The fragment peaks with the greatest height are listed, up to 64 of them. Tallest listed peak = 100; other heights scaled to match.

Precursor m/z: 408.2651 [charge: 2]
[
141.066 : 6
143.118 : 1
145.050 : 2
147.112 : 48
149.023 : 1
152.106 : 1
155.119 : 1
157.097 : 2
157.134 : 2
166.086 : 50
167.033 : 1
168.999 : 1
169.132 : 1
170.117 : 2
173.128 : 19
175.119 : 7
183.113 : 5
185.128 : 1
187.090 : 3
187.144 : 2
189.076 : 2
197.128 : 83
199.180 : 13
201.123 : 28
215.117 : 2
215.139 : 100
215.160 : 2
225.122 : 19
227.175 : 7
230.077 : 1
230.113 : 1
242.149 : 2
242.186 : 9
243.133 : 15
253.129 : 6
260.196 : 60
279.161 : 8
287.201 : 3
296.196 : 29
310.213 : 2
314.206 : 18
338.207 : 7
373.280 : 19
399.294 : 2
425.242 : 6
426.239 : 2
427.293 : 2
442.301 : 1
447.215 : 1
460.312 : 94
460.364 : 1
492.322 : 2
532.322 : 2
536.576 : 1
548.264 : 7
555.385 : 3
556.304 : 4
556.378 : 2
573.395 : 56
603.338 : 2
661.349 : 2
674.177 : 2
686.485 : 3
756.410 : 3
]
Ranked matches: {"ELLSIIK": 0.70, "ELISIIK": 0.20}
Fragment annotation (top candidate):
147.11 y1
173.13 internal-LS-CO
183.11 internal-LS-H2O
199.18 internal-LL-CO
201.12 internal-LS
215.14 a2
225.12 b2-H2O
227.18 internal-LL
242.19 y2-H2O
243.13 b2
260.20 y2
287.20 y5++
296.20 internal-LLS-H2O
314.21 internal-LLS
338.21 b3-H2O
373.28 y3
425.24 b4-H2O
427.29 internal-LLSI
442.30 y4-H2O
460.31 y4
555.39 y5-H2O
573.40 y5
686.49 y6

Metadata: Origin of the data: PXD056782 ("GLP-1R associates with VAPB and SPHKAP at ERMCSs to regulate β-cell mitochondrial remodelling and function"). Organism(s): Rattus norvegicus. Conditions of this sample: material: beta cell line (insulinoma cells); extract: anti-FLAG co-immunoprecipitate, on-bead tryptic digest. The peptides come from proteins digested with trypsin. Instrument and fragmentation method: Q Exactive, HCD.